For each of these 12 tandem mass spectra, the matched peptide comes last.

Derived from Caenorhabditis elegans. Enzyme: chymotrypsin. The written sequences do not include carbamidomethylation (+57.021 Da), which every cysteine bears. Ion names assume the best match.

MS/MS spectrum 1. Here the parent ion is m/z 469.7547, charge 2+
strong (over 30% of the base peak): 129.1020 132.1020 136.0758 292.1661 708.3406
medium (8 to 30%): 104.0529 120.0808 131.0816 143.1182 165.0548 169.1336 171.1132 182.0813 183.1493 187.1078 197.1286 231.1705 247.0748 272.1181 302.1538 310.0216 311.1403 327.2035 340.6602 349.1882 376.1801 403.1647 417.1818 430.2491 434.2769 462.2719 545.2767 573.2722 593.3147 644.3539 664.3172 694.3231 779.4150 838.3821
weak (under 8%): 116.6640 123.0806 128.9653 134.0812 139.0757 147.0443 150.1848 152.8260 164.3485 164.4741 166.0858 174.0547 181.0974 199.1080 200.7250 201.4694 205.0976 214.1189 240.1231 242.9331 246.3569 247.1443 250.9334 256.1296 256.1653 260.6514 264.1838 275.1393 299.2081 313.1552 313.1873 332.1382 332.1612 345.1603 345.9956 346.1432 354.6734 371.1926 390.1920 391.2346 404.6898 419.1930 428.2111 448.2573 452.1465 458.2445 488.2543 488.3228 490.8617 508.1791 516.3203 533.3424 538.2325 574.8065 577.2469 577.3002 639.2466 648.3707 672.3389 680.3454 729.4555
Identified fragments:
y1: 132.1020
y2: 231.1705
b2: 292.1661
b3: 349.1882
b4: 462.2719
b5: 593.3147
b6: 708.3406
b6²⁺: 354.6734
b2-NH3: 275.1393
b3-NH3: 332.1612
a4: 434.2769
a6: 680.3454
internal-KGI: 299.2081
internal-GIM: 302.1538
internal-MDV: 346.1432
internal-GIMD: 417.1818
internal-KGIM: 430.2491
Imm-M: 104.0529
Imm-Y: 136.0758
Candidates:
1) YKGIMDVL - 0.99
Elemental formula: C43H71N9O12S
Monoisotopic mass: 937.4943 Da
Precursor mass error: +0.6 ppm
Order not shown by the fragments: Y1-K2

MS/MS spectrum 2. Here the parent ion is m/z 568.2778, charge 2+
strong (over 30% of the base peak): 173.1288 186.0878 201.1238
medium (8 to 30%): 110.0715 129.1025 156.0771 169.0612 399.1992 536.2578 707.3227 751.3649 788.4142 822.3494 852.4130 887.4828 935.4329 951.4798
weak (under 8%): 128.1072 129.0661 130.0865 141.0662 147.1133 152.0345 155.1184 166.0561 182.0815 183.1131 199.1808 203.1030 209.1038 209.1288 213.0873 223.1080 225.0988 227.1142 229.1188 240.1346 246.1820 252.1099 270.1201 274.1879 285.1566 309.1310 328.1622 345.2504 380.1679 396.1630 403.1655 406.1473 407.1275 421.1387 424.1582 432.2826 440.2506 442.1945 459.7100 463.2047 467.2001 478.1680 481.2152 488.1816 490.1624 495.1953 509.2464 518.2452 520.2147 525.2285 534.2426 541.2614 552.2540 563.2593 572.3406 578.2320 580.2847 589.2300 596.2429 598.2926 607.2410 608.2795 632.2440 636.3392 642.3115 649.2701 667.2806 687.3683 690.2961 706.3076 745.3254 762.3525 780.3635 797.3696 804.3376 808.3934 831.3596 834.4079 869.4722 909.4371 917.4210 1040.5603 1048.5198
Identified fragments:
y1: 156.0771
y2: 227.1142
y3: 328.1622
y4: 399.1992
y5: 536.2578
y7: 707.3227
y8: 822.3494
y9: 935.4329
y10: 1048.5198
b2: 201.1238
b8: 808.3934
b9: 909.4371
y2-H2O: 209.1038
y5-H2O: 518.2452
y7-NH3: 690.2961
y8-H2O: 804.3376
y8-NH3²⁺: 403.1655
y9-H2O: 917.4210
y9-NH3²⁺: 459.7100
b2-H2O: 183.1131
a2: 173.1288
internal-IN[Deamidated]: 229.1188
internal-NH: 252.1099
internal-GNH: 309.1310
internal-GNHA: 380.1679
internal-N[Deamidated]GNH: 424.1582
Imm-H: 110.0715
Candidates:
1) SIIN[Deamidated]GNHATAH - 0.99
Elemental formula: C47H74N16O17
Monoisotopic mass: 1134.5418 Da
Precursor mass error: -0.6 ppm
Order not shown by the fragments: G5-N6

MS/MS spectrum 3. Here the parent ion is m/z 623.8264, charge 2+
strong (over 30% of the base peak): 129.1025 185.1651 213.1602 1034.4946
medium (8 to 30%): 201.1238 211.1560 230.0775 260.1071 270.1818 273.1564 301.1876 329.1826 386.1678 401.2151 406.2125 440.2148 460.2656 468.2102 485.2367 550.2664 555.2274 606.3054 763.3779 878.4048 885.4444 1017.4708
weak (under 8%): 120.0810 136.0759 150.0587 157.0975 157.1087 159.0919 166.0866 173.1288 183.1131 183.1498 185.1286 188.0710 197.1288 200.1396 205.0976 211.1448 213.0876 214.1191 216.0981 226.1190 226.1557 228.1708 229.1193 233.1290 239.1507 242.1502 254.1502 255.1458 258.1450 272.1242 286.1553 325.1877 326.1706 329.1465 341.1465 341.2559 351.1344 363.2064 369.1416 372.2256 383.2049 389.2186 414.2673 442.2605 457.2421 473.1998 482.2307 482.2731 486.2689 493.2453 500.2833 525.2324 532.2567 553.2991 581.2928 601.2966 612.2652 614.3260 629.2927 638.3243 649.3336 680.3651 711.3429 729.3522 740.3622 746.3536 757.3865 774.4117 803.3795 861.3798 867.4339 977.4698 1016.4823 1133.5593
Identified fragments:
y1: 150.0587
y3: 406.2125
y4: 493.2453
y5: 550.2664
y6: 649.3336
y7: 763.3779
y8: 878.4048
y9: 977.4698
y10: 1034.4946
y11: 1133.5593
b2: 213.1602
b3: 270.1818
y2-H2O: 260.1071
y5-H2O: 532.2567
y7-NH3: 746.3536
y8-NH3: 861.3798
y10-H2O: 1016.4823
y10-NH3: 1017.4708
b6-NH3: 581.2928
b7-NH3: 680.3651
a2: 185.1651
internal-GSK-H2O: 255.1458
internal-GVD: 272.1242
internal-GSK: 273.1564
internal-VDN: 329.1465
internal-VGSK: 372.2256
internal-GVDN: 386.1678
internal-GSKQ: 401.2151
Candidates:
1) LVGVDNVGSKQM - 0.99
Elemental formula: C52H91N15O18S
Monoisotopic mass: 1245.6387 Da
Precursor mass error: -0.4 ppm
Order not shown by the fragments: K10-Q11

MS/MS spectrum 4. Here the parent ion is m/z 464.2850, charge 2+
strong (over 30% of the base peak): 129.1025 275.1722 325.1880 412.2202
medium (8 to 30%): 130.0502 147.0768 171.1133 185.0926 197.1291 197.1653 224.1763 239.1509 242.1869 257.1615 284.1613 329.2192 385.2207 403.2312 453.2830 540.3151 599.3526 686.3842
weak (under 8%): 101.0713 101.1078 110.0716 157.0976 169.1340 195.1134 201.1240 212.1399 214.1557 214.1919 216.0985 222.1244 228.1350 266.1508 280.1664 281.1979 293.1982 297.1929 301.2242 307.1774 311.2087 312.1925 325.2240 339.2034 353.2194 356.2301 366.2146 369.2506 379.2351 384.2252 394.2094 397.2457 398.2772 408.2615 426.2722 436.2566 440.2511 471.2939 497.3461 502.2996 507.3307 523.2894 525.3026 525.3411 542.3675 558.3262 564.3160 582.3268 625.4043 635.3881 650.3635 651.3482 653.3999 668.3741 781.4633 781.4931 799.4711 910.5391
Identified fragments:
y1: 147.0768
y2: 275.1722
y3: 403.2312
y4: 502.2996
y5: 599.3526
y6: 686.3842
y7: 799.4711
b2: 242.1869
b3: 329.2192
b4: 426.2722
b5: 525.3411
b6: 653.3999
b7: 781.4931
y1-NH3: 130.0502
y2-H2O: 257.1615
y3-H2O: 385.2207
y5-NH3: 582.3268
y6-H2O: 668.3741
y7-H2O: 781.4633
b2-H2O: 224.1763
b3-H2O: 311.2087
b3-NH3: 312.1925
b4-H2O: 408.2615
b5-H2O: 507.3307
b6-H2O: 635.3881
a1: 101.1078
a2: 214.1919
a3: 301.2242
a4: 398.2772
a5: 497.3461
a6: 625.4043
internal-SPV-H2O: 266.1508
internal-SPV: 284.1613
internal-PVQ: 325.1880
internal-VQK: 356.2301
internal-ISPV: 397.2457
internal-SPVQ: 412.2202
internal-PVQK: 453.2830
Imm-Q: 101.0713
Candidates:
1) KISPVQKQ - 0.99
Elemental formula: C41H74N12O12
Monoisotopic mass: 926.5549 Da
Precursor mass error: +0.6 ppm
Order not shown by the fragments: none

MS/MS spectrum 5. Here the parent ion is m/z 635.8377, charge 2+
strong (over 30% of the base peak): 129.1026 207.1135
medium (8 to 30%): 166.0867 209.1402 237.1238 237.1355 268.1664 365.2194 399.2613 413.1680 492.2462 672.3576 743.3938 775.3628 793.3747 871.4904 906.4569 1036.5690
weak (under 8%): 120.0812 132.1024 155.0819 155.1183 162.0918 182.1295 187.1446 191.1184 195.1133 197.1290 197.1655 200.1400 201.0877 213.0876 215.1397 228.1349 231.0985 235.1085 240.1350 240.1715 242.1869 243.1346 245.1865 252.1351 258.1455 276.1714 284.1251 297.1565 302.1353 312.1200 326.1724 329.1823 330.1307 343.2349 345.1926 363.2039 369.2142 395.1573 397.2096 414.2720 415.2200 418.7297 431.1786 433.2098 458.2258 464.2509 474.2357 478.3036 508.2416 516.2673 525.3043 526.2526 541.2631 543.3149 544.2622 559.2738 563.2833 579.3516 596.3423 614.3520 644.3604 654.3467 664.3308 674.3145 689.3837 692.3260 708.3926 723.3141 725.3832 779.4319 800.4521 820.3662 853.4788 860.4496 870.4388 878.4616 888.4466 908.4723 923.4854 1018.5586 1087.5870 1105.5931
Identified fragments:
y1: 166.0867
y2: 237.1238
y3: 365.2194
y4: 478.3036
y5: 579.3516
y6: 708.3926
y7: 779.4319
y8: 908.4723
y9: 1036.5690
b2: 235.1085
b3: 363.2039
b4: 492.2462
b5: 563.2833
b6: 692.3260
b7: 793.3747
b8: 906.4569
b10: 1105.5931
y9-H2O: 1018.5586
b3-H2O: 345.1926
b4-H2O: 474.2357
b6-H2O: 674.3145
b7-H2O: 775.3628
b8-H2O: 888.4466
b10-H2O: 1087.5870
a2: 207.1135
a4: 464.2509
a6: 664.3308
a8: 878.4616
internal-AET-H2O: 284.1251
internal-AET: 302.1353
internal-EAE-H2O: 312.1200
internal-KEA: 329.1823
internal-EAE: 330.1307
internal-TIK: 343.2349
internal-TIKA: 414.2720
internal-AETI: 415.2200
internal-EAET: 431.1786
internal-KEAE: 458.2258
Imm-F: 120.0812
Candidates:
1) SFKEAETIKAF - 0.99
Elemental formula: C59H91N13O18
Monoisotopic mass: 1269.6605 Da
Precursor mass error: +0.3 ppm
Order not shown by the fragments: S1-F2

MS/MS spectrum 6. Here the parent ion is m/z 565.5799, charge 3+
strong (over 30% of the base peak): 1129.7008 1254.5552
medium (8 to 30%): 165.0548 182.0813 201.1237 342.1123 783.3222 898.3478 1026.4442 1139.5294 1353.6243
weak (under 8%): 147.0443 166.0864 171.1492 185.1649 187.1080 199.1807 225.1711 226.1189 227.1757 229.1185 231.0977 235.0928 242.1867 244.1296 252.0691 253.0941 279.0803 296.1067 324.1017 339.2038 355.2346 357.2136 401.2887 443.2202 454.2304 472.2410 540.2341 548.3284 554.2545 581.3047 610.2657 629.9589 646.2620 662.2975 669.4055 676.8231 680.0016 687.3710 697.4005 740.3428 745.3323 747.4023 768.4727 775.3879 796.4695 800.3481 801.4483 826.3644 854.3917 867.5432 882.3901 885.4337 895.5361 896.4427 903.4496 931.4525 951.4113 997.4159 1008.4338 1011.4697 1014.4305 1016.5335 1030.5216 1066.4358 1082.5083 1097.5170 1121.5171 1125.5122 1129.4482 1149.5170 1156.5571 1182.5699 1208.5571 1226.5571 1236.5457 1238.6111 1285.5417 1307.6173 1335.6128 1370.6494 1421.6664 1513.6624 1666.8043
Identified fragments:
y1: 182.0813
y2: 342.1123
b2: 229.1185
b3: 357.2136
b4: 472.2410
b6: 740.3428
b7: 896.4427
b8: 1011.4697
b9: 1082.5083
b10: 1139.5294
b11: 1254.5552
b12: 1353.6243
b13: 1513.6624
y2-H2O: 324.1017
b3-H2O: 339.2038
b4-H2O: 454.2304
b10-H2O: 1121.5171
b11-H2O: 1236.5457
b12-H2O: 1335.6128
a2: 201.1237
a11: 1226.5571
internal-LK: 242.1867
internal-KD: 244.1296
internal-DH: 253.0941
internal-DHMR: 540.2341
Candidates:
1) DLKDHMRDAGDVCY - 0.99
Elemental formula: C69H107N21O25S2
Monoisotopic mass: 1693.7188 Da
Precursor mass error: -0.6 ppm
Order not shown by the fragments: D1-L2, H5-M6

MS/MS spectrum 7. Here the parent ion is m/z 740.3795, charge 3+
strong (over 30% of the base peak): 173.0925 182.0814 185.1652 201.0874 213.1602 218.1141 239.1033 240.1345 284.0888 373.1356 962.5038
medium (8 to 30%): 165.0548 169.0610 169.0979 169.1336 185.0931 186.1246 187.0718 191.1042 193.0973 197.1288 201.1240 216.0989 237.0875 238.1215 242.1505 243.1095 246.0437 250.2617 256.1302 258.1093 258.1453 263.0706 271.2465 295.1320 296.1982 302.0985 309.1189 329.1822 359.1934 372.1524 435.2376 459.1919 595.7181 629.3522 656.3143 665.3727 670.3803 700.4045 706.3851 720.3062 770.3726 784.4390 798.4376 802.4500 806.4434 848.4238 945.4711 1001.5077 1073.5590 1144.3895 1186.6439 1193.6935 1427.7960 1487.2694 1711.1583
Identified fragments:
y2: 218.1141
b2: 213.1602
b6: 670.3803
b7: 798.4376
b8: 945.4711
b9: 1073.5590
b10: 1186.6439
b11²⁺: 629.3522
b13: 1427.7960
b19²⁺: 1001.5077
y2-NH3: 201.0874
y4-H2O: 372.1524
y4-NH3: 373.1356
b11-CH4SO: 1193.6935
b15-H2O²⁺: 806.4434
a2: 185.1652
internal-AAV: 242.1505
internal-AEG: 258.1093
internal-EGD-H2O: 284.0888
internal-EGD: 302.0985
internal-EKA: 329.1822
Candidates:
1) LVEKAEQM[Oxidation]KIAAVTTAEGDAQ - 0.90
Elemental formula: C93H159N25O35S
Monoisotopic mass: 2218.1151 Da
Precursor mass error: +0.7 ppm
Order not shown by the fragments: L1-V2, E3-E6, A12-V13, T14-D19, A20-Q21

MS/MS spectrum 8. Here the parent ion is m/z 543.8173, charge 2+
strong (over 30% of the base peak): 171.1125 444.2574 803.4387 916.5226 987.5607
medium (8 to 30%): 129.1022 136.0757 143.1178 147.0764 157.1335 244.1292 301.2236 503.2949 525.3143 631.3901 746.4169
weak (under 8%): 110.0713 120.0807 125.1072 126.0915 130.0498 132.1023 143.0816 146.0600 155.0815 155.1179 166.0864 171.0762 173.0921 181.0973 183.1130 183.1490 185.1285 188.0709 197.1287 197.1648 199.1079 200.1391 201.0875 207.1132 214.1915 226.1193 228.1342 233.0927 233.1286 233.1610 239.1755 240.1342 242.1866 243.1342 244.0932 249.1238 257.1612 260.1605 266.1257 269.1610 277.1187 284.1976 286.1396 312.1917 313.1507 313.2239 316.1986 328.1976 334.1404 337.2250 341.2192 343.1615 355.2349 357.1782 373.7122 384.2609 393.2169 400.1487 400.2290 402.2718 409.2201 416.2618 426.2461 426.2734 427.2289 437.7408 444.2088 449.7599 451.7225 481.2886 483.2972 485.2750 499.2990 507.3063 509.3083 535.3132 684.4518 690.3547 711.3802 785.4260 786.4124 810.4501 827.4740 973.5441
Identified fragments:
y1: 132.1023
y3: 260.1605
y4: 416.2618
y5: 503.2949
y6: 631.3901
y6²⁺: 316.1986
y7: 746.4169
y7²⁺: 373.7122
y8: 803.4387
y9: 916.5226
y10: 987.5607
b2: 171.1125
b3: 284.1976
b4: 341.2192
b8: 827.4740
b9²⁺: 449.7599
y8-H2O: 785.4260
y8-NH3: 786.4124
y8-H2O²⁺: 393.2169
b8-NH3: 810.4501
a2: 143.1178
a4: 313.2239
internal-AI-CO: 157.1335
internal-AI: 185.1285
internal-DK: 244.1292
internal-IGD: 286.1396
internal-AIGD: 357.1782
Candidates:
1) VAIGDKSRAGL - 0.99
Elemental formula: C46H83N15O15
Monoisotopic mass: 1085.6193 Da
Precursor mass error: +0.7 ppm
Order not shown by the fragments: none

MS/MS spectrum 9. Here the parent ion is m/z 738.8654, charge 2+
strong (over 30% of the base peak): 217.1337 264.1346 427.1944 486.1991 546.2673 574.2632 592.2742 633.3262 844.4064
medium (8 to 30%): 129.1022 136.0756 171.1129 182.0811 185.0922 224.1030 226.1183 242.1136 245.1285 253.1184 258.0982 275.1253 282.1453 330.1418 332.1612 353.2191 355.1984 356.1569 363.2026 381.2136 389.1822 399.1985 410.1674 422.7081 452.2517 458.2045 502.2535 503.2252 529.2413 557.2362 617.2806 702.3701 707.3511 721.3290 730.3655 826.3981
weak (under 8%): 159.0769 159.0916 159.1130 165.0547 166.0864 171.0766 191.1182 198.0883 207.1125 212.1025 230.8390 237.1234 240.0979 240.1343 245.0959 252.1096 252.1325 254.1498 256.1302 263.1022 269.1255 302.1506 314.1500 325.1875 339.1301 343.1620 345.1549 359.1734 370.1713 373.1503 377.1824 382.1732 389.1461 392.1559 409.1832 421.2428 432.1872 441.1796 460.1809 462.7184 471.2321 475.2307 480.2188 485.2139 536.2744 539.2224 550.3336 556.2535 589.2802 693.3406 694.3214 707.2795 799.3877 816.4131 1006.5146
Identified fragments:
y1: 182.0811
y2: 253.1184
y5: 536.2744
y6: 633.3262
b2: 275.1253
b4: 502.2535
b5: 617.2806
b6: 730.3655
b7: 844.4064
b7²⁺: 422.7081
b8²⁺: 471.2321
b7-H2O: 826.3981
b8-NH3²⁺: 462.7184
a6: 702.3701
a7: 816.4131
internal-PPS-H2O: 264.1346
internal-PPS: 282.1453
internal-INP: 325.1875
internal-NLD: 343.1620
internal-PSVA: 355.1984
internal-PPSV: 381.2136
internal-PPSVA: 452.2517
internal-HNLD: 480.2188
Imm-Y: 136.0756
Candidates:
1) HHNLDINPPSVAY - 0.99
Elemental formula: C66H97N19O20
Monoisotopic mass: 1475.7157 Da
Precursor mass error: +0.4 ppm
Order not shown by the fragments: N3-L4, P9-V11

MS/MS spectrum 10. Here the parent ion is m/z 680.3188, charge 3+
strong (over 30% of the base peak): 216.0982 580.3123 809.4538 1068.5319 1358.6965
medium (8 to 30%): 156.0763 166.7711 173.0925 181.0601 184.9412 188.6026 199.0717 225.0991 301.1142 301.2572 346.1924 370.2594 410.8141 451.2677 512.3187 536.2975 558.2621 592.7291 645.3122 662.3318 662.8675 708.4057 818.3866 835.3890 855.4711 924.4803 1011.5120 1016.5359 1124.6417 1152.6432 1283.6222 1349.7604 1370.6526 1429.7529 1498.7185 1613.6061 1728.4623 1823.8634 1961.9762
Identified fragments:
y3: 451.2677
y4: 580.3123
y5: 708.4057
y6: 809.4538
y7: 924.4803
y8: 1011.5120
y9: 1068.5319
y11: 1283.6222
y12: 1370.6526
y13: 1498.7185
y14²⁺: 818.3866
y16: 1823.8634
b2: 216.0982
y5-NH3²⁺: 346.1924
b2-NH3: 199.0717
internal-SH: 225.0991
Candidates:
1) SQTSHQSSQGSDTKERLY - 0.99
Elemental formula: C82H131N27O34
Monoisotopic mass: 2037.9352 Da
Precursor mass error: -0.3 ppm
Order not shown by the fragments: S1-Q2, T3-S4, S8-Q9, R16-Y18

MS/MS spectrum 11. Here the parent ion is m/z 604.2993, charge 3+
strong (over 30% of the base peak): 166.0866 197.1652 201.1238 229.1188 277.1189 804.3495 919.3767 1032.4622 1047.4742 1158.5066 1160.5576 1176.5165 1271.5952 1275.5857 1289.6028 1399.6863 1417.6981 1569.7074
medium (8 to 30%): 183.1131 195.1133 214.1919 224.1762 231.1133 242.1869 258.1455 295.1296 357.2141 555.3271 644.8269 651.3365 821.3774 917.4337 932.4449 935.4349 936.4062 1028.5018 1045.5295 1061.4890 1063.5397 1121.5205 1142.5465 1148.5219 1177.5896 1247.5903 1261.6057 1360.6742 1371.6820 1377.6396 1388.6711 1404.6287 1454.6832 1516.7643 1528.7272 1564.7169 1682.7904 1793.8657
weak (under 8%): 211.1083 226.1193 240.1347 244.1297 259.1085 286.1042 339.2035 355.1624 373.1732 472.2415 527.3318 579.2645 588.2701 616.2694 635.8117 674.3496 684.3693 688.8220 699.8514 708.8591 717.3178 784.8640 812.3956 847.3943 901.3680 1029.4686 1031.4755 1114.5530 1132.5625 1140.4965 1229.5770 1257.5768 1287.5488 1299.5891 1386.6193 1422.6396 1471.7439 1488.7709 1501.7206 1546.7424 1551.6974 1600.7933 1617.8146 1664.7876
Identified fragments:
y1: 166.0866
y2: 295.1296
y5: 651.3365
y13: 1454.6832
y14: 1569.7074
y15: 1682.7904
b2: 242.1869
b3: 357.2141
b10: 1045.5295
b11: 1160.5576
b12²⁺: 644.8269
b13: 1417.6981
b14: 1516.7643
y2-H2O: 277.1189
y10-NH3: 1148.5219
y14-H2O: 1551.6974
y15-H2O: 1664.7876
b2-H2O: 224.1762
b3-H2O: 339.2035
b10-NH3: 1028.5018
b11-H2O: 1142.5465
b13-H2O: 1399.6863
a2: 214.1919
a11: 1132.5625
a14: 1488.7709
internal-N[Deamidated]KE-H2O: 355.1624
internal-N[Deamidated]KE: 373.1732
internal-N[Deamidated]KEV: 472.2415
Candidates:
1) KIDSTTRAGDN[Deamidated]KEVEF - 0.98
Elemental formula: C76H123N21O30
Monoisotopic mass: 1809.8745 Da
Precursor mass error: +0.9 ppm
Order not shown by the fragments: S4-D10

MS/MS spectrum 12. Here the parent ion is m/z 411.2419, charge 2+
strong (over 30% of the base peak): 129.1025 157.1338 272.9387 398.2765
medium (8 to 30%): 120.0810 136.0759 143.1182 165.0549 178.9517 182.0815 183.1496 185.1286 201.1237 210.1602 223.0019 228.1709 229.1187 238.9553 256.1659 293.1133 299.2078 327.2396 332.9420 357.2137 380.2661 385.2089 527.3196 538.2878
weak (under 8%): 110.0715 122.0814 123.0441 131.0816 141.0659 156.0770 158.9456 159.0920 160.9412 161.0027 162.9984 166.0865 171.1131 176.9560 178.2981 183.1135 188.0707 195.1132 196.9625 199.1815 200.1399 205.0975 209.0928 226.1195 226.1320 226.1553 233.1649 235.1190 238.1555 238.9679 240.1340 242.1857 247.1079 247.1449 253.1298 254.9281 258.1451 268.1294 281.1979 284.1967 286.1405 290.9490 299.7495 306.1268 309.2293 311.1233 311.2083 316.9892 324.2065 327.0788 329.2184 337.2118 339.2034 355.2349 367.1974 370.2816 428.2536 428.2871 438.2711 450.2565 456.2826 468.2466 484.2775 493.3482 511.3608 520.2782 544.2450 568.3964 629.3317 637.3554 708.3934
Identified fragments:
y1: 182.0815
y2: 311.1233
y4: 538.2878
y5: 637.3554
y6: 708.3934
b2: 185.1286
b3: 284.1967
b5: 511.3608
y2-H2O: 293.1133
y4-H2O: 520.2782
b5-H2O: 493.3482
a2: 157.1338
Imm-Y: 136.0759
Candidates:
1) IAVKVEY - 0.85
2) another sequence or form - 0.15
Elemental formula: C39H64N8O11
Monoisotopic mass: 820.4695 Da
Precursor mass error: -0.3 ppm
Order not shown by the fragments: K4-V5